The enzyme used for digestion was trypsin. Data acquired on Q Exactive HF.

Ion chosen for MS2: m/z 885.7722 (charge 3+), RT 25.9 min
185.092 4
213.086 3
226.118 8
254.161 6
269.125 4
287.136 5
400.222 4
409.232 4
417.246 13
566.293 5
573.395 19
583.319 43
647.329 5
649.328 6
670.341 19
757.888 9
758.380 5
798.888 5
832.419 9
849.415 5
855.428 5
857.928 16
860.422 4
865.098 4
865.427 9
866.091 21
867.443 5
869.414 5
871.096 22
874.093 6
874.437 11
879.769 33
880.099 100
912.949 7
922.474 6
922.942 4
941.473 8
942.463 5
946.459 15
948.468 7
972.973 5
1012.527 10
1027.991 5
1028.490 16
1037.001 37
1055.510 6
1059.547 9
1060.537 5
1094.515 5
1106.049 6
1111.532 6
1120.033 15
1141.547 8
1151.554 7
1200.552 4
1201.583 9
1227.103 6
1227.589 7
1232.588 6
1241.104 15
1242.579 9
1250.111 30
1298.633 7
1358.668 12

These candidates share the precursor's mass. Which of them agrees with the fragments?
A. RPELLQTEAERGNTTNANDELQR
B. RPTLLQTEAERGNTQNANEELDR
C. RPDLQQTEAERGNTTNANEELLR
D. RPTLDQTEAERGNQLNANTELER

Choose D, RPTLDQTEAERGNQLNANTELER. In terms of matched b and y ions, the counts are 5 for A, 5 for B, 7 for C and 23 for D.

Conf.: confident, 99%
Peak identities:
880.099 → parent-17(3+)
583.319 → b5
1037.001 → y18(2+)
879.769 → parent-18(3+)
1250.111 → y22(2+)
857.928 → y15(2+)
1028.490 → y18-17(2+)
946.459 → y8
1120.033 → b20(2+)
1241.104 → b22(2+)
417.246 → y3
1358.668 → y12
1201.583 → y21(2+)
757.888 → y13(2+)
832.419 → y7
1059.547 → y9
1141.547 → b10
941.473 → b8
1055.510 → b19(2+)
254.161 → b2
649.328 → b11(2+)
1232.588 → b22-17(2+)
1111.532 → b20-17(2+)
855.428 → b15(2+)
972.973 → y17(2+)
1094.515 → y19(2+)
849.415 → y15-17(2+)
566.293 → b5-17
1027.991 → y18-18(2+)
798.888 → b14(2+)
647.329 → y5
287.136 → y2-17
400.222 → y3-17